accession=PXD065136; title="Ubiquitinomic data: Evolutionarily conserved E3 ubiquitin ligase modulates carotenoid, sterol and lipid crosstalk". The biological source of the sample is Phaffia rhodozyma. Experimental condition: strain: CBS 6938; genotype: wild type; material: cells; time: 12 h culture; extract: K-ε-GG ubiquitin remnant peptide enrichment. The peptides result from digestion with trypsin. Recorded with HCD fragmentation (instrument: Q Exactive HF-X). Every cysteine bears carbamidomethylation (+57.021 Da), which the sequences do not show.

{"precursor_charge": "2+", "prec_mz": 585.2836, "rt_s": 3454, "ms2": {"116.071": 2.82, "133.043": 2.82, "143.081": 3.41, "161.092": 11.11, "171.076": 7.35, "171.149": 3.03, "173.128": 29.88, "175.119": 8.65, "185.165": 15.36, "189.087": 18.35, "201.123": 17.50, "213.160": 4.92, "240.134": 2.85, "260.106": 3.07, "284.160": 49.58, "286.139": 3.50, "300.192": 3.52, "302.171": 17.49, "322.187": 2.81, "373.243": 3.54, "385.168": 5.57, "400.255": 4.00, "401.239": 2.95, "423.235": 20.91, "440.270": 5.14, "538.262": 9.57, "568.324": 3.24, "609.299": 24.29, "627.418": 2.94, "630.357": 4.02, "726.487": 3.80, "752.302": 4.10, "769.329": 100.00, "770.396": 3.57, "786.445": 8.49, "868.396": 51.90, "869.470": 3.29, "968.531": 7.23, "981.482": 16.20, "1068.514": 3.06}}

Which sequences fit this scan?
TSLVCADTFR, confident, 99%

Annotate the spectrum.
133.043 (Imm-C(cam)), 161.092 (a2), 171.076 (b2-H2O), 173.128 (internal-SL-CO), 175.119 (y1), 185.165 (internal-LV-CO), 189.087 (b2), 201.123 (internal-SL), 213.160 (internal-LV), 260.106 (internal-VC), 284.160 (b3-H2O), 300.192 (internal-SLV), 302.171 (b3), 322.187 (y2), 373.243 (a4), 385.168 (y6(2+)), 401.239 (b4), 423.235 (y3), 538.262 (y4), 609.299 (y5), 752.302 (y6-NH3), 769.329 (y6), 868.396 (y7), 981.482 (y8), 1068.514 (y9)

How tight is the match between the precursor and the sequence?
m/z (calc) = 585.2846; error = -1.7 ppm.